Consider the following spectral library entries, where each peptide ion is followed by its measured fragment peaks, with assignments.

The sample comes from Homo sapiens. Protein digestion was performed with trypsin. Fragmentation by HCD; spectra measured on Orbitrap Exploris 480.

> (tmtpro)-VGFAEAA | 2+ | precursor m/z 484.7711
110.071 31
115.087 24
120.081 333 immonium F
136.075 45
141.102 18
155.081 127
159.092 33
161.092 315 y2
169.433 20
172.708 17
172.955 19
173.092 72 int(AE-CO)
175.119 52
183.076 43 int(AE-H2O)
184.060 38
201.087 195 int(AE)
230.170 62
232.177 28
290.615 19
294.055 22
305.214 121 intact tag
323.224 66
376.287 94 a1
382.592 19
394.527 19
404.282 246 b1
420.242 31
448.851 22
451.320 75
461.304 479 b2
570.298 46
580.377 266 a3
608.371 999 b3
651.414 107 a4
679.408 833 b4
780.456 104 a5
784.410 40
801.146 20
807.408 39
808.451 387 b5
808.511 34
871.447 35
920.331 23
Estimated confidence: 90%

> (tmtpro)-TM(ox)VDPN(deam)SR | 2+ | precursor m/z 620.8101
112.087 18 immonium R-NH3
115.086 11
158.092 37 y1-NH3
175.119 124 y1
202.118 11
213.086 24 int(DP)
230.170 58
232.140 11
233.180 14
244.140 20 y2-H2O
245.124 59 y2-NH3
262.150 999 y2
277.223 21
300.118 14 int(PN(deam)S)
305.214 40 intact tag
322.241 26
323.225 14
360.150 14 y3-NH3
362.235 12
378.266 38 a1
406.261 66 b1
451.320 15
456.219 15 y4-H2O
457.204 53 y4-NH3
472.215 14
474.230 718 y4
489.299 28 b2-CH4SO
529.247 10
534.355 41
545.303 12
553.296 30 b2
588.366 28 b3-CH4SO
588.771 12
588.811 334 precursor-CH4SO^2
589.256 10 y5
613.297 15
631.409 12
649.383 13
688.322 12 y6
703.393 456 b4-CH4SO
745.346 110
752.367 19
767.391 138 b4
771.361 17 y7-CH4SO
829.365 36
915.472 125 b6-CH4SO
947.454 25
979.470 34 b6
1003.469 20
1004.475 22
1015.481 44
1016.481 68
1018.488 44
1019.490 60
1020.493 116
1022.498 127
1079.482 12
1083.489 10
1084.492 27
1084.621 13
1085.629 16
1086.497 28
Estimated confidence: 99%

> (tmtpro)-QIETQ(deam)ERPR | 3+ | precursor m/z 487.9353
110.071 423
112.087 195 immonium R-NH3
113.071 97
115.086 95
116.070 98
120.081 100
136.075 94
158.092 194 y1-NH3
171.076 91
175.118 999 y1
187.144 140
230.170 240
233.180 147
272.171 151 y2
279.160 162 y4^2
305.214 310 intact tag
323.224 704
388.287 123
394.205 120 y6^2
420.240 191
433.272 370 b1
434.256 152
451.319 226
469.301 96
511.318 167
521.783 187
533.324 95
534.283 119
540.288 102 y4-NH3
546.356 151 b2
562.276 86
632.352 102
642.322 137
642.819 172
644.834 107
645.326 105
650.831 292
651.331 996
653.841 734
770.377 173 y6-NH3
787.407 101 y6
813.385 100
814.386 160
816.386 86
817.398 103
818.397 250
820.400 304
882.420 188
887.440 131
899.419 135 y7-NH3
916.444 97 y7
1012.504 144 y8-NH3
1029.529 95 y8
1123.489 88
1124.489 120
1134.531 102
1139.520 147
1141.515 744
1145.539 163
1147.538 259
1149.544 114
1151.560 464
1169.509 196
1179.554 110
Estimated confidence: 98%

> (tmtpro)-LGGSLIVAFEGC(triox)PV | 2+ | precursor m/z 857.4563
110.071 17
115.086 17
120.081 202 immonium F
136.076 49
138.055 21
143.118 16
155.081 18
159.091 27
169.133 103
175.119 44
191.118 65 int(AF-CO)
201.123 24 int(SL)
213.159 16 int(IV)
215.139 999 y2
215.148 29
219.112 60 int(AF)
221.163 17
230.170 33
249.123 20 int(FE-CO)
277.118 38 int(FE)
305.214 59 intact tag
320.127 16
323.225 42
334.140 93 int(FEG)
357.727 23
359.171 18
366.131 19 y3
366.732 30
377.181 86
389.113 32
390.301 31 a1
405.176 23 int(AFEG)
418.298 115 b1
423.274 105
448.218 71
451.320 56
472.808 46
475.319 18 b2
485.133 27 int(FEGC(triox))
488.180 41
506.192 16
516.179 15
532.341 24 b3
552.195 16 y5
591.378 32 a4
601.361 56 b4-H2O
619.372 211 b4
704.461 100 a5
714.446 57 b5-H2O
731.454 29
732.456 666 b5
817.543 92 a6
844.546 19
845.471 30
845.540 717 b6
944.608 363 b7
1015.645 218 b8
1162.048 17
1162.713 60 b9
1221.533 20
1291.755 43 b10
1348.778 87 b11
1391.819 24
1417.801 24
Estimated confidence: 90%

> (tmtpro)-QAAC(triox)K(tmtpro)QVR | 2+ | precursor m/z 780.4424
112.087 48 immonium R-NH3
138.055 99
158.092 51 y1-NH3
168.065 33
171.076 38
175.119 999 y1
176.116 33
204.086 32
230.170 194
232.176 40
233.180 51
274.187 241 y2
305.214 104 intact tag
323.224 71
388.287 124
402.245 310 y3
405.277 33 a1
417.776 82 y4^2
418.279 88 y4^2 isotope
433.272 283 b1
476.313 32 a2
504.310 146 b2
547.351 46 a3
561.367 41 int(K(tmtpro)Q)
575.346 293 b3
584.302 38 int(C(triox)K(tmtpro))
618.388 292
644.366 84
660.434 43 int(K(tmtpro)QV)
674.413 46
678.428 33
680.427 51
731.446 34
739.958 182
772.432 57
787.430 33
817.521 78 y4-NH3
834.547 369 y4
985.544 79 y5
1076.670 62
1077.673 72
1092.597 33
1093.595 51
1127.613 41 y7
1128.615 95
1159.647 36
1162.046 36
1229.647 34
1231.644 34
1232.647 35
1248.641 37
1252.643 45
1287.704 82
1322.791 49
1331.719 37
1382.727 34
1386.761 99
1387.738 74
1398.748 33
1399.744 154
1402.754 93
1403.760 221
1404.761 362
1406.766 249
Estimated confidence: 90%